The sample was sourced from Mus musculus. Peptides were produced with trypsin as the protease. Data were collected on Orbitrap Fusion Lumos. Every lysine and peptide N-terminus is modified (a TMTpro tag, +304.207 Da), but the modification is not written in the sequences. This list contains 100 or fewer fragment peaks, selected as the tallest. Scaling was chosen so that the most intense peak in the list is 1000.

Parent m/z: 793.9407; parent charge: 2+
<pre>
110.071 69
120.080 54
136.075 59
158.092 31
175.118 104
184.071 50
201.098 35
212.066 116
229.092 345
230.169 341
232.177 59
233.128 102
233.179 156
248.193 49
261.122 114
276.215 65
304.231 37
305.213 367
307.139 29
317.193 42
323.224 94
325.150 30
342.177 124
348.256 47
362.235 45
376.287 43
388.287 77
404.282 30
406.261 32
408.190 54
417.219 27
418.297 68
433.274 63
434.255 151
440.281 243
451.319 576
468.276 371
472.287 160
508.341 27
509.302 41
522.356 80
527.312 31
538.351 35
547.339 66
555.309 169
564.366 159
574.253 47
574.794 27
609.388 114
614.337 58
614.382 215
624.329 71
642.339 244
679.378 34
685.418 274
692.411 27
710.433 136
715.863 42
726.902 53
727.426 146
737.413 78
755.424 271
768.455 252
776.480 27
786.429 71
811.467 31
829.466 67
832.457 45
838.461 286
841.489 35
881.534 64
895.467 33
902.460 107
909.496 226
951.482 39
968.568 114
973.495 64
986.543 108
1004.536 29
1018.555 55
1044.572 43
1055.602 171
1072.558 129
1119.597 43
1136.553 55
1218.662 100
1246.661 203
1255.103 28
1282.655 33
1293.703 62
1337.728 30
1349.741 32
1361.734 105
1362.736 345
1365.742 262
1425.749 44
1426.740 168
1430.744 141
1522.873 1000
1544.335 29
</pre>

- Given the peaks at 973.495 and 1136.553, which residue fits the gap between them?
  That is a gap of 163.058, so it matches tyrosine (Y) (residue mass 163.063).

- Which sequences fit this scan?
  YSSLM(+15.99)AYK
Est. probability: 0.99

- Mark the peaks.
  immonium Y = 136.075, cleaved tag = 305.213, a1 = 440.281, y1 = 451.319, b1 = 468.276, a2 = 527.312, b2 = 555.309, y2 = 614.382, b3-H2O = 624.329, b3 = 642.339, y3 = 685.418, a4 = 727.426, b4-H2O = 737.413, b4 = 755.424, y4-CH4SO = 768.455, y4 = 832.457, b5-CH4SO = 838.461, y5-CH4SO = 881.534, b5 = 902.460, b6-CH4SO = 909.496, y6-CH4SO = 968.568, b6 = 973.495, y7-CH4SO = 1055.602, b7-CH4SO = 1072.558, y7 = 1119.597, b7 = 1136.553